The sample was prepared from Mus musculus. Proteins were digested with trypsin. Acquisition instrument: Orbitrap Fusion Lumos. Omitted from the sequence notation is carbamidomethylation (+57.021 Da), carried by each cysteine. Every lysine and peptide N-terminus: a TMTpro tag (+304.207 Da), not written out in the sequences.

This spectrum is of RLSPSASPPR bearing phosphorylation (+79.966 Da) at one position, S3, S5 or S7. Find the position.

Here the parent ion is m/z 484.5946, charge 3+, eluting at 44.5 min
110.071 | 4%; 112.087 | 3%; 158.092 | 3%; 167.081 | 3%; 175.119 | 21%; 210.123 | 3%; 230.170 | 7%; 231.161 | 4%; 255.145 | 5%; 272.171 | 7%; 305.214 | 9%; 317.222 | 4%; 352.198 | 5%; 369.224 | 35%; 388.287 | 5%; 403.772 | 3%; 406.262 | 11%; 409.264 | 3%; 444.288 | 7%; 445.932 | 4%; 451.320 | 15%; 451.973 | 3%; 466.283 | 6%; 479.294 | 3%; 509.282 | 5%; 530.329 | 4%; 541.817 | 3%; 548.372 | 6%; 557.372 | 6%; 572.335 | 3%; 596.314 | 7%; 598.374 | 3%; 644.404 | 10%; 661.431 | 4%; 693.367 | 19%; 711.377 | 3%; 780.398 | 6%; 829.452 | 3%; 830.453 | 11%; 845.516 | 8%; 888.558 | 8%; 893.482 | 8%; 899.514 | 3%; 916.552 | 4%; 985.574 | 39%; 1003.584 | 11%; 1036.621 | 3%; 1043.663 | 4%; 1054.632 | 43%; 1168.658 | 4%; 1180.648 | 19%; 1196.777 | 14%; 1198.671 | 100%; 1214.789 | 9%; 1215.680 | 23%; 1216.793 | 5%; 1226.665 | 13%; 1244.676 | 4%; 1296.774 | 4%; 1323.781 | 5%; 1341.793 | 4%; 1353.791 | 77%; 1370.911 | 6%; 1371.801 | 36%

There is a fit between b_5 at 845.516 and b_6 at 916.552 and S7, and none between b_5 at 845.516 and b_6 at 916.552 and S5. Ion(s) b_3 at 661.431, b_5 at 845.516 and b_6 at 916.552: match for S7, no match for S3. So it is S7: RLSPSAS[Phospho]PPR.

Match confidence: 98%
Peak annotations:
mz,ion
175.119,y_1
272.171,y_2
369.224,y_3
231.161,b_1^2
661.431,b_3
845.516,b_5
916.552,b_6
158.092,y_1-17
255.145,y_2-17
352.198,y_3-17
509.282,y_5-98
596.314,y_6-98
693.367,y_7-98
780.398,y_8-98
893.482,y_9-98
557.372,b_2-17
644.404,b_3-17
985.574,b_7-98
541.817,b_8-98^2
888.558,a_6
112.087,immonium R-17
305.214,intact tag